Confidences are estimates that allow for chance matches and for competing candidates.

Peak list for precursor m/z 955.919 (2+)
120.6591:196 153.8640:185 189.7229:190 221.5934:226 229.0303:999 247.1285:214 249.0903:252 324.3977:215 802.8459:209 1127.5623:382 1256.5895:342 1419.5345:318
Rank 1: KDVVIQDDDVEC(+57.02)TM(+15.99)VE
How sure: 0.60
Precursor neutral mass: 1909.823 Da
Matched peaks: 247.1285 y2+, 1127.5623 b10+, 1256.5895 b11+

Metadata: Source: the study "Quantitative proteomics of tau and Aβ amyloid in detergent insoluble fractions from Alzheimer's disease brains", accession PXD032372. Species of origin: Homo sapiens. The sample: material: frontal cortex; clinical group: Alzheimer's disease. The protease here was Lys-N. Instrument = Orbitrap Eclipse; fragmentation = HCD.